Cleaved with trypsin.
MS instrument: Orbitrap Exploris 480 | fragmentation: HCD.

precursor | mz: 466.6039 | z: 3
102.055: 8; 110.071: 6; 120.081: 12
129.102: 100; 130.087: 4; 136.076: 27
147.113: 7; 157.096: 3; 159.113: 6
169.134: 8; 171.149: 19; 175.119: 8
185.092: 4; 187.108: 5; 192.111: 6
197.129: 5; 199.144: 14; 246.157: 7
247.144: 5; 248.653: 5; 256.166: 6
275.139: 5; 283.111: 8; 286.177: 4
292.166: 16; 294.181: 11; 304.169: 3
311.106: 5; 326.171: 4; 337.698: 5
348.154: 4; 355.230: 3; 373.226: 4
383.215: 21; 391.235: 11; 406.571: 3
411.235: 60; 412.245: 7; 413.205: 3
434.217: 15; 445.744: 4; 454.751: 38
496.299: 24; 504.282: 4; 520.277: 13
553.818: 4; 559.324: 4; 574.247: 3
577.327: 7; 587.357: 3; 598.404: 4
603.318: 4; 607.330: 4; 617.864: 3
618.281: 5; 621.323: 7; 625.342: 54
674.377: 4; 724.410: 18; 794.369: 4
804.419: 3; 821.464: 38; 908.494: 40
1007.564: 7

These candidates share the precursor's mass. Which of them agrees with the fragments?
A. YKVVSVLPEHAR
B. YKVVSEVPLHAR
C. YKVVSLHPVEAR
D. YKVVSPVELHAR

Option D, YKVVSPVELHAR. In terms of matched b and y ions, the counts are 15 for A, 17 for B, 13 for C and 19 for D.

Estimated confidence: very strong
Fragment matches:
mz,ion
102.055,imm. E
110.071,imm. H
136.076,imm. Y
157.096,internal SP-CO
159.113,internal VS-CO
169.134,internal PV-CO
171.149,internal VV-CO
175.119,y1
185.092,internal SP
187.108,internal VS
192.111,y3++
197.129,internal PV
199.144,internal VV
246.157,y2
248.653,y4++
275.139,b2-NH3
286.177,internal VVS
292.166,b2
304.169,y5-H2O++
326.171,internal PVE
337.698,b6++
373.226,b3-H2O
383.215,y3
391.235,b3
411.235,y7++
412.245,y11+++
413.205,internal SPVE
445.744,y8-H2O++
454.751,y8++
496.299,y4
504.282,y9++
553.818,y10++
559.324,b5-H2O
607.330,y5-H2O
617.864,y11++
625.342,y5
724.410,y6
821.464,y7
908.494,y8
1007.564,y9